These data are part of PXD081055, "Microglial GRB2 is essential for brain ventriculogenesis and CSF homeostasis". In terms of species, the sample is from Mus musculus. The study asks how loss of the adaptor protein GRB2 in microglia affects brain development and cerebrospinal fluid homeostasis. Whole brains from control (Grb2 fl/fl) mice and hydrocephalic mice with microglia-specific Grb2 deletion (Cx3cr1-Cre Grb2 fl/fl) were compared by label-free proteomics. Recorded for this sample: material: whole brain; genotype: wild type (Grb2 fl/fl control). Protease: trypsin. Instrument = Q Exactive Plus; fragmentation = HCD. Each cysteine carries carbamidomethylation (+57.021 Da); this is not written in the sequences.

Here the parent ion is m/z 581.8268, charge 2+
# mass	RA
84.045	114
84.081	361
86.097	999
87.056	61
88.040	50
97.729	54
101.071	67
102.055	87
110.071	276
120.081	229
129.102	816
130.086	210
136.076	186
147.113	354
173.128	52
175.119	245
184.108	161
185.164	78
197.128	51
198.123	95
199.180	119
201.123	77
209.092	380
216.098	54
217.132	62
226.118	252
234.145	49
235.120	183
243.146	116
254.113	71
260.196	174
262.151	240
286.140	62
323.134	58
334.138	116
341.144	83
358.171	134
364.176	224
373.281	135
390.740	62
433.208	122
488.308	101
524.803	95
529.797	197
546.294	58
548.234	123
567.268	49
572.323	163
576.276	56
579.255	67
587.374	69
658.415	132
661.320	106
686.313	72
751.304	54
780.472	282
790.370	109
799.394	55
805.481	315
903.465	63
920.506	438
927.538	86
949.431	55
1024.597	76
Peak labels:
y1 147.113
y2 260.196
y3 373.281
y4 488.308
y5 587.374
y6 658.415
y7 805.481
y8 920.506
y9^2 524.803
b2 243.146
b3 358.171
b5 576.276
b7 790.370
y1-H2O 129.102
y1-NH3 130.086
b2-NH3 226.118
b3-NH3 341.144
a1 87.056
internal AVD 286.140
internal DFA 334.138
internal DFAV 433.208
imm(K-NH3) 84.081
imm(L/I) 86.097
imm(D) 88.040
imm(F) 120.081
Likeliest peptide: NKDFAVDIIK, probability 0.99
Molecular formula: C53H87N13O16
Monoisotopic mass: 1161.6394 Da
Mass error: -0.3 ppm
Explained intensity: 55%
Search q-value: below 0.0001
From protein: Inorganic pyrophosphatase (Ppa1, Q9D819)
Position in protein: 212-221
Taxon: Mus musculus
Order not shown by the fragments: none